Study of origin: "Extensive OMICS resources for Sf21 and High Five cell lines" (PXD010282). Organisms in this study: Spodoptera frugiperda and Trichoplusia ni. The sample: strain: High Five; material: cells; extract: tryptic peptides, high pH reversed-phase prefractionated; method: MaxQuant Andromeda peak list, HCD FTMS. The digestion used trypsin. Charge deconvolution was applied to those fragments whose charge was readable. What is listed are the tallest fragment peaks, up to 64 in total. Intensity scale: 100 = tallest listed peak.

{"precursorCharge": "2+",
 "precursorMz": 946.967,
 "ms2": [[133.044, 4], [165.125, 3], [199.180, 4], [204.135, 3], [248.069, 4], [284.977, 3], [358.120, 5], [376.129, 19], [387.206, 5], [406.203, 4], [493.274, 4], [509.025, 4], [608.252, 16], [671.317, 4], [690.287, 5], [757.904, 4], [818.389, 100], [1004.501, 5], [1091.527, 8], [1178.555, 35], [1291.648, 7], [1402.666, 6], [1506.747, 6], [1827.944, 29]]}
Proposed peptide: LIC[+57.0215]SQLSSSVPLSDDSGK
Certainty: fairly confident
Runners-up: none close
Elemental formula: C78H133N21O31S
Calculated monoisotopic mass: 1891.9197 Da
Explained intensity: 77%
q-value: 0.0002
Source protein: HEAT repeat-containing protein 3 (LOC113497036, A0A7E5VVC6)
Species: Trichoplusia ni
Observed mass: 1891.919 Da
Residues whose order the peaks leave open: L1-C3, S4-Q5, S9-V10, P11-L12, S13-S16, G17-K18
Ion assignments:
204.14 y2
608.25 y6
818.39 y8
1004.50 y10
1091.53 y11
1178.56 y12
1291.65 y13
387.21 b3
1402.67 y14-NH3
199.18 a2
248.07 int(C[+57.0215]S)
358.12 int(C[+57.0215]SQ-H2O)
376.13 int(C[+57.0215]SQ)
133.04 Imm-C(cam)